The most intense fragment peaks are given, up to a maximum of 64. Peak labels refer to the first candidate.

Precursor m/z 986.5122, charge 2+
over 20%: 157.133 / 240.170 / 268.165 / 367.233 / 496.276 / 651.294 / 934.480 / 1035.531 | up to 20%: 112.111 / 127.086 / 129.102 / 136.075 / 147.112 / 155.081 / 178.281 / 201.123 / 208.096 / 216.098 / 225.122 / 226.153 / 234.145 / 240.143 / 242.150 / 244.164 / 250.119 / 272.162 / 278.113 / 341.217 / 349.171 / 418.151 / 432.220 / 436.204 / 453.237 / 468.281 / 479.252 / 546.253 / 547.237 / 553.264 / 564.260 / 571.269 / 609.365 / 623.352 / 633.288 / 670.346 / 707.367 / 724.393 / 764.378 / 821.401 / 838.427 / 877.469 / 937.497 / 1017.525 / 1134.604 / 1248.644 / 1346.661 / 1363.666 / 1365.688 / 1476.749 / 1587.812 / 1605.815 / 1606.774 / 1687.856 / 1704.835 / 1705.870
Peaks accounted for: 112.11 a1 | 129.10 y1-18 | 147.11 y1 | 201.12 internal-VT | 216.10 internal-SQ | 234.15 y2 | 240.17 a2 | 268.17 b2 | 272.16 internal-TGL | 349.17 y3 | 367.23 b3 | 436.20 y4 | 468.28 a4 | 479.25 b4-17 | 496.28 b4 | 546.25 y5-18 | 547.24 y5-17 | 564.26 y5 | 609.37 b5 | 633.29 y6-18 | 651.29 y6 | 707.37 b6-17 | 724.39 b6 | 764.38 y7 | 821.40 b7-17 | 838.43 b7 | 877.47 y8 | 934.48 y9 | 937.50 b8 | 1017.53 y10-18 | 1035.53 y10 | 1134.60 y11 | 1248.64 y12 | 1363.67 y13 | 1476.75 y14 | 1605.82 y15 | 1687.86 y16-17
Proposed sequence: [Delta:H(2)C(2)]-LQVELDNVTGLLSQSDSK (75%)

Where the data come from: Protease for the digest: trypsin. Fragmentation was carried out by HCD, with Orbitrap Fusion Lumos as the instrument.